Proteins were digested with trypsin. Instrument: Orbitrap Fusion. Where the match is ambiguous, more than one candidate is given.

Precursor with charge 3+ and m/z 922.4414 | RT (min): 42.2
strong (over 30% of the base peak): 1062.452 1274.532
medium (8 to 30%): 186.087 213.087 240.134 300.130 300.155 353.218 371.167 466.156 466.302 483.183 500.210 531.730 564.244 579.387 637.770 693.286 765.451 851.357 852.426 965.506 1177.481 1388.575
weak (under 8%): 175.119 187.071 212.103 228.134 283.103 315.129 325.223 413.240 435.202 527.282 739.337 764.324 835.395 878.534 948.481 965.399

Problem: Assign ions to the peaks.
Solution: y1 175.119, y3 435.202, y4 564.244, y5 693.286, y6 764.324, y7 851.357, y8 965.399, y9 1062.452, y9^2 531.730, y10 1177.481, y11 1274.532, y11^2 637.770, y12 1388.575, b2 186.087, b3 300.130, b4 371.167, b5 500.210, b8 739.337, b9 852.426, b10 965.506, b3-NH3 283.103, b5-NH3 483.183, b9-NH3 835.395, b10-NH3 948.481, internal GE 187.071, internal NP 212.103, internal PD 213.087, internal LN 228.134, internal PAA 240.134, internal IGE 300.155, internal NAE 315.129, internal PAAL 353.218, internal IIGE 413.240, internal PAALI 466.302, internal PAALII 579.387

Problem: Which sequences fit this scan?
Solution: ANNAEPAALIIGELNPDPNSAEEMER
Est. probability: 99%
Next best: none close